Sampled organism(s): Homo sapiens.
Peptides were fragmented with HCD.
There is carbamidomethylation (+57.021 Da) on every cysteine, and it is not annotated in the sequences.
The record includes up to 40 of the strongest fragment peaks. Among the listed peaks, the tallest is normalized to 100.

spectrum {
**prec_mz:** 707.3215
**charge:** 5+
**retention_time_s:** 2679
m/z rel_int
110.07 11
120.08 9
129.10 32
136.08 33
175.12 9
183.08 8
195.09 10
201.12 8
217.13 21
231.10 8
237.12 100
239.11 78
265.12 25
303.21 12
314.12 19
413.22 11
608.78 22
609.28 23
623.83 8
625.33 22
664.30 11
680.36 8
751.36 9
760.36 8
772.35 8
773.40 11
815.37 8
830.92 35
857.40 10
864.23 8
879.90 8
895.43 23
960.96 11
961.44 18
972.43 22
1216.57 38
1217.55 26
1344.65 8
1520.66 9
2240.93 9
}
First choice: THPFFEPFRDPEEETEAQQPFDDSLEHEK isolated at M+1
Reliability: 0.90
Modifications: none | Calculated monoisotopic mass: 3530.5539 Da | Taxon: Homo sapiens | Residues the ladder does not order: T1-H2, P3-E13, T15-E16, A17-Q19, P20-F21, D23-E26, H27-K29
Explained peaks:
413.22  y3
857.40  y7
972.43  y8
1216.57  y10
608.78  y10²⁺
772.35  y13²⁺
239.11  b2
815.37  b13²⁺
879.90  b14²⁺
129.10  y1-H2O
664.30  y11-NH3²⁺
2240.93  y19-NH3
110.07  Imm-H
120.08  Imm-F
609.28  y10²⁺+i